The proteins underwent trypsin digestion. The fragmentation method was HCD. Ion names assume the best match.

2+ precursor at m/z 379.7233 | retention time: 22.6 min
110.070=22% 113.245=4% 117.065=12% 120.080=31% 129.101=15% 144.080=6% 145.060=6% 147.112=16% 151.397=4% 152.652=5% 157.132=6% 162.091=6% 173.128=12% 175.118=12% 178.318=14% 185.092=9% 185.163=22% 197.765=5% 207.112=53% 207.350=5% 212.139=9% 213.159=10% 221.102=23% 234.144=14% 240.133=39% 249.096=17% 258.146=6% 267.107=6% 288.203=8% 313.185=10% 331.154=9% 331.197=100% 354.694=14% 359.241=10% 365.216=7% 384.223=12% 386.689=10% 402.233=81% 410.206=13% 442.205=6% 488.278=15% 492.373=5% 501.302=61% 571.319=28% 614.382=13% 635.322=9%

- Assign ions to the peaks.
  y1 147.112
y2 234.144
y3 331.197
y4 402.233
y5 501.302
y6 614.382
b2 145.060
b3 258.146
y1-18 129.101
y3-18 313.185
y4-18 384.223
b3-18 240.133
a2 117.065
internal PS 185.092
internal LV-28 185.163
internal LV 213.159

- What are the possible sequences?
  1) GSLVAPSK (prob. 0.99)

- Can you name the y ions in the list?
  y1, y2, y3, y4, y5 and y6.

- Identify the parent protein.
  Alanine--tRNA ligase (ALA1, A0A061AUZ0, Rhodotorula toruloides), residues 628 to 635 (other genes whose proteins hold it: 1).